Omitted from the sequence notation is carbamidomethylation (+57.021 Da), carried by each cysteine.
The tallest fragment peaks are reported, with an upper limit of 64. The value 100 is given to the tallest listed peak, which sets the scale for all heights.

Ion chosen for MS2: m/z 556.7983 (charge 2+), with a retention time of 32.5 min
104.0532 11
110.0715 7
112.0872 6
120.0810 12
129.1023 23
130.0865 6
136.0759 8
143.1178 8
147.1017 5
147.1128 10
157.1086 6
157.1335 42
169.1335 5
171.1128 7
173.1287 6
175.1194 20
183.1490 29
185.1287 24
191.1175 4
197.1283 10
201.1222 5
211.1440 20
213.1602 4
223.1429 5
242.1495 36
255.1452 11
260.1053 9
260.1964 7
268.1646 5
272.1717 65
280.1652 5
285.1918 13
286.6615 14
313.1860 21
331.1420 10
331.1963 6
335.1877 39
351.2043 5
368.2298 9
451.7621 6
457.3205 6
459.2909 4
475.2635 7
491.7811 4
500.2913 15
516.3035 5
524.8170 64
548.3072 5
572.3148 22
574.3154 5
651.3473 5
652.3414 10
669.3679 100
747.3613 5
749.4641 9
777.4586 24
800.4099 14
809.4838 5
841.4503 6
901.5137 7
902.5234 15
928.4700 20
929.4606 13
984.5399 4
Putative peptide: ALGAMPPGAATR
Match probability: 0.99
Modified residues: none
Monoisotopic mass: 1111.5808 Da
Precursor error: +1.1 ppm
Explained intensity: 46%
Protein match: Nephrocystin 3-like N-terminal domain-containing protein (CHLRE_04g222000v5, A0A2K3DUD7)
Stretches of unproven order: A1-L2, G8-T11
Ion assignments: [(104.05, "Imm-M"), (112.09, "Imm-R-NH3"), (143.12, "int LG-CO"), (157.11, "y1-H2O"), (157.13, "a2"), (171.11, "int LG"), (175.12, "y1"), (185.13, "b2"), (242.15, "b3"), (260.11, "int GAM"), (285.19, "a4"), (286.66, "y6 2+"), (313.19, "b4"), (335.19, "y7 2+"), (475.26, "y5"), (572.31, "y6"), (652.34, "y7-NH3"), (669.37, "y7"), (800.41, "y8"), (928.47, "y10")]

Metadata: The sample was sourced from Chlamydomonas reinhardtii. Recorded for this sample: strain: 21gr (CC-1690, mt+); genotype: wild type; material: cilia. Protein cleavage by trypsin. Fragmentation by HCD; spectra measured on Q Exactive HF.